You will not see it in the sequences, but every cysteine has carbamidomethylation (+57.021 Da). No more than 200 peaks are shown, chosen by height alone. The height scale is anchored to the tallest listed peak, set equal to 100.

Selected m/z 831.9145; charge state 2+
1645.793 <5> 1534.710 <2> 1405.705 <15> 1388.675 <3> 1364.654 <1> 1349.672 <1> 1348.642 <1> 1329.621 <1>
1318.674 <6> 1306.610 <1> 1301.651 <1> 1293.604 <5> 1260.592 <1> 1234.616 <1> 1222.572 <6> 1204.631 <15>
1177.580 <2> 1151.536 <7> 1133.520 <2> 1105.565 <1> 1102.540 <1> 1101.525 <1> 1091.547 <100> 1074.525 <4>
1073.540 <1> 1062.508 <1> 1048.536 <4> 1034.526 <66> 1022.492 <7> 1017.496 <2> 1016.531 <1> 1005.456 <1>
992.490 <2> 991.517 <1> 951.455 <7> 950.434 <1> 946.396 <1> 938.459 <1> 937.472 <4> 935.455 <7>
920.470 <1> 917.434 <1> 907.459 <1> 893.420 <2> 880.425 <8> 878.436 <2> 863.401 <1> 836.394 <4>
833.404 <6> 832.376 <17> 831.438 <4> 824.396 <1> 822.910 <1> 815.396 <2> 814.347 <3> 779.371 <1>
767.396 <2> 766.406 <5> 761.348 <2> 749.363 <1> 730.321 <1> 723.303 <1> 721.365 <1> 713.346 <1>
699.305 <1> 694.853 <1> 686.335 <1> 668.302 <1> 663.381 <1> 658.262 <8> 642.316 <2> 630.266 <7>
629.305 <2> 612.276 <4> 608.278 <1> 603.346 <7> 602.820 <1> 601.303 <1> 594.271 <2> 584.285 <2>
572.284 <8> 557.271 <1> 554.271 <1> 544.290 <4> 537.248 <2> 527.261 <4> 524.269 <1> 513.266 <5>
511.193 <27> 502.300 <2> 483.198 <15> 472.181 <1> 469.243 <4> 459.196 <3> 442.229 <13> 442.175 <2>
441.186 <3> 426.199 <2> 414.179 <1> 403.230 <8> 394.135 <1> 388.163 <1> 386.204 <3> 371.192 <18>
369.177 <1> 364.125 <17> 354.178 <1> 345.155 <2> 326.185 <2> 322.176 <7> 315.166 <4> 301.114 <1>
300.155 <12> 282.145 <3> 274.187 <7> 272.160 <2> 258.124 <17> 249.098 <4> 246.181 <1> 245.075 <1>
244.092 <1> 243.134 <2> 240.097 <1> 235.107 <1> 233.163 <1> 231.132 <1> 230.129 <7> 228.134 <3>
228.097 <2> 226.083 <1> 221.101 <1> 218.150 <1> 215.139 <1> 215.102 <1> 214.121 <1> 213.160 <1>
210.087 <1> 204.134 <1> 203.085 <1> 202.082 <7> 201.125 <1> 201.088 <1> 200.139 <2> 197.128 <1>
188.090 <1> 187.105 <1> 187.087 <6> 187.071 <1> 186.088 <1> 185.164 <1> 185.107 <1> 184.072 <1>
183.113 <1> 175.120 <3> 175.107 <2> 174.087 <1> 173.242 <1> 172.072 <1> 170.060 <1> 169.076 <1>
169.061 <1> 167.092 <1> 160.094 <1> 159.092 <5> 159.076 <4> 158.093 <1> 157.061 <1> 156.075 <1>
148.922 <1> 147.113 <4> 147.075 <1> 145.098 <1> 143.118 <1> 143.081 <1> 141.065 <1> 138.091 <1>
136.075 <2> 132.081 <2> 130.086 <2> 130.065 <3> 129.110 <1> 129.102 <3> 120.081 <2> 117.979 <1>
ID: AWSNLGPGNYTVEVR
Reliability: 0.99
Mods: none; Elemental formula: C74H111N21O23; Theoretical neutral mass: 1661.8162 Da; From protein: SprB (sprB, A1E5U5); Neutral mass: 1661.814 Da
Ions assigned:
- imm(Y), 136.075
- y1-NH3, 158.093
- imm(W), 159.092
- imm(W) isotope, 160.094
- internal GN, 172.072
- internal SN-CO, 174.087
- y1, 175.120
- internal TV-H2O, 183.113
- internal SN-H2O, 184.072
- internal NL-CO, 200.139
- internal TV, 201.125
- internal SN, 202.082
- internal SN isotope, 203.085
- internal NL, 228.134
- a2, 230.129
- a2 isotope, 231.132
- b2, 258.124
- y2, 274.187
- internal SNL, 315.166
- b3, 345.155
- y3-NH3, 386.204
- internal WSN, 388.163
- y3, 403.230
- b4-H2O, 441.186
- b4-NH3, 442.175
- b4, 459.196
- y8++, 469.243
- y4, 502.300
- a5, 544.290
- b5-H2O, 554.271
- b5, 572.284
- y11++, 602.820
- y5, 603.346
- b6-NH3, 612.276
- b6, 629.305
- y6, 766.406
- precursor-H2O++, 822.910
- y8, 937.472
- y9-NH3, 1017.496
- y9, 1034.526
- y10-H2O, 1073.540
- y10-NH3, 1074.525
- y10, 1091.547
- y11, 1204.631
- b12, 1260.592
- y12-NH3, 1301.651
- y12, 1318.674
- y13-NH3, 1388.675
- y13, 1405.705

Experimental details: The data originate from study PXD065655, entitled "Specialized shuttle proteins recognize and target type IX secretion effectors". This sample is of Flavobacterium johnsoniae origin. Conditions of this sample: strain: CJ1827 (streptomycin-resistant derivative of ATCC 17061); material: cell lysate; medium: Casitone Yeast Extract (CYE); extract: anti-GFP co-immunoprecipitation after DSSO cross-linking. The protease used was trypsin. Source instrument: Q Exactive Plus. Fragment peaks have been charge-reduced to 1+ wherever their charge could be determined.